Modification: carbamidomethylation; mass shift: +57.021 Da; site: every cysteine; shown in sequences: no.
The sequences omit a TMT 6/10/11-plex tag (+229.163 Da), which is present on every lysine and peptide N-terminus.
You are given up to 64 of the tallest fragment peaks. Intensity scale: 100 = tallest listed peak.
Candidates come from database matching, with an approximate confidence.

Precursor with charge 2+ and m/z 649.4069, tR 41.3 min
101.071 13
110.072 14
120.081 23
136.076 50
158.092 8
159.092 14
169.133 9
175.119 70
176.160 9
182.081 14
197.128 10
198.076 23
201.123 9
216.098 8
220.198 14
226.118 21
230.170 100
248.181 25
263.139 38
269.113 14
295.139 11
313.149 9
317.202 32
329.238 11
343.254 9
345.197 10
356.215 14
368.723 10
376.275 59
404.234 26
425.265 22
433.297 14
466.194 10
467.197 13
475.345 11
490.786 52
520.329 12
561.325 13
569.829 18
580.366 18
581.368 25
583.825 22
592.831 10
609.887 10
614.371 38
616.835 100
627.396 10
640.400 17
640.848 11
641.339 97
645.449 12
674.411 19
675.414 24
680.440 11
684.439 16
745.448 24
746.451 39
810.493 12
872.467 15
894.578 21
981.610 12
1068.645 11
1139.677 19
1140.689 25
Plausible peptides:
1) SSPIPVLTVR (confidence 0.99)
PTMs: only the fixed ones; Elemental formula: C56[13C]4H105N14[15N]O16; Mass error: +1.9 ppm; Matched intensity: 24%; Bond coverage: 5 of 9; Taxon: Oceanidesulfovibrio marinus; Measured neutral mass: 1296.799 Da; Residues whose order the peaks leave open: P3-I4, P5-V6, L7-V9
Annotated peaks: y_1 175.119, y_6 684.439, y_8 894.578, y_9 981.610, b_1 317.202, b_2 404.234, b_4 614.371, b_6 810.493, y_1-NH3 158.092, precursor-H2O²⁺ 640.400, tag ion 230.170

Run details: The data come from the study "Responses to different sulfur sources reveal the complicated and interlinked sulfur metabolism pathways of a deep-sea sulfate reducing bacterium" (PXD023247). The biological material was derived from Oceanidesulfovibrio marinus. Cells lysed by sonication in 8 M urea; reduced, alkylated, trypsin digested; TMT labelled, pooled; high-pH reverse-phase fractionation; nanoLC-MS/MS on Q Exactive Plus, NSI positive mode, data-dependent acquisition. Sample details: run type: fraction series; strain: CS1; material: cells. Digestion enzyme: trypsin. How were the spectra acquired? On Q Exactive Plus, using HCD.